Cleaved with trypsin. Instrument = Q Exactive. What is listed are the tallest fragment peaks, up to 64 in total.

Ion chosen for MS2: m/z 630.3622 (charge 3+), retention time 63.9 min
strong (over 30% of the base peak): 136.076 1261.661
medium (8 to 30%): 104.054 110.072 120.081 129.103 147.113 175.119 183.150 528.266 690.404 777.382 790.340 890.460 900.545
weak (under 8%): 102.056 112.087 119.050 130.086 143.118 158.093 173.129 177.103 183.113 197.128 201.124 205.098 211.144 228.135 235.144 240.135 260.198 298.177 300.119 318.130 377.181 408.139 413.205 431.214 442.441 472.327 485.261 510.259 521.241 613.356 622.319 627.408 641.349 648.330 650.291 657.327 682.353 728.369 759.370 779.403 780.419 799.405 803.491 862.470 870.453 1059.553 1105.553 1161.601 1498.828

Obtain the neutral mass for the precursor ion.
1888.065 Da, which is the difference m/z − 1.00728 multiplied by 3.

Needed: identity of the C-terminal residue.
Lysine, K.

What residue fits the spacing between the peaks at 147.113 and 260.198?
Spacing 113.085 -> leucine or isoleucine (L/I), residue mass 113.084.

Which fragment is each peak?
  102.06 E immonium
  129.10 y1-H2O
  130.09 y1-NH3
  136.08 Y immonium
  147.11 y1
  240.14 b2-NH3
  260.20 y2
  298.18 int PIS
  300.12 int STE-H2O
  318.13 int STE
  408.14 int YDE
  431.21 int ISTE
  528.27 int PISTE
  641.35 int PISTEL
  648.33 b5
  690.40 y6
  759.37 b6-H2O
  777.38 b6
  803.49 y7
  862.47 a7
  890.46 b7
  900.55 y8

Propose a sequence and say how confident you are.
KQIYDEIVPISTELLK
Estimated probability: 99%

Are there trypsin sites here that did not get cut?
Yes; the enzyme missed 1, after K1.

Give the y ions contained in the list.
y1, y2, y6, y7 and y8.

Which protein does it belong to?
M3 family oligoendopeptidase (FUT82_00080, A0AAF1DB94, Treponema phagedenis), residues 250 to 265; number of other genes with the same peptide: 1.

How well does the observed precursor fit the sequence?
Against the calculated m/z of 630.3592, the error is +4.8 ppm.